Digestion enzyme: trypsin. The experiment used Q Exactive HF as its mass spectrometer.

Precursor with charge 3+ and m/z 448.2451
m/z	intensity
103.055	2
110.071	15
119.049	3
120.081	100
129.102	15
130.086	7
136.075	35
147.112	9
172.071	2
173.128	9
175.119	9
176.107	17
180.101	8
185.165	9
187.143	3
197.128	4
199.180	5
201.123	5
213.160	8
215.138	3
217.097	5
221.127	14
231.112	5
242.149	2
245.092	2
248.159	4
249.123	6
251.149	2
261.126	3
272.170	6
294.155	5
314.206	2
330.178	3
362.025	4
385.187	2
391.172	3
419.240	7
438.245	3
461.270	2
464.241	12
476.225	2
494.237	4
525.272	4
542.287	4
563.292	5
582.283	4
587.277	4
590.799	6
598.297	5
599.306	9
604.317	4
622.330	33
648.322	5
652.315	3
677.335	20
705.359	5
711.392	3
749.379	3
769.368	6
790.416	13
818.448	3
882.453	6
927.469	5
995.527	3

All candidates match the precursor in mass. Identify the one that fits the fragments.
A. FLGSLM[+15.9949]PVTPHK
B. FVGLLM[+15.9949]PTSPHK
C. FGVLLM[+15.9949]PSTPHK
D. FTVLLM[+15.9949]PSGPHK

Choice D (FTVLLM[+15.9949]PSGPHK). b and y ions matched: 1 for A, 1 for B, 1 for C and 11 for D.

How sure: 99%
Ion assignments: 110.071 is Imm-H; 120.081 is Imm-F; 129.102 is y1-H2O; 130.086 is y1-NH3; 147.112 is y1; 173.128 is int TV-CO; 185.165 is int VL-CO; 201.123 is int TV; 213.160 is int VL; 221.127 is a2; 231.112 is b2-H2O; 249.123 is b2; 261.126 is int LM[+15.9949]; 314.206 is int TVL; 330.178 is b3-H2O; 385.187 is y7++; 438.245 is y4; 461.270 is b4; 476.225 is int PSGPH; 525.272 is y5; 604.317 is y6-H2O; 622.330 is y6; 769.368 is y7; 818.448 is b7; 882.453 is y8; 995.527 is y9
Probably mixed in: FNGVHINGSPFR, charge 3, m/z 448.90; its peaks: 175.119 is y1; 419.240 is y3; 563.292 is y5; 677.335 is y6; 790.416 is y7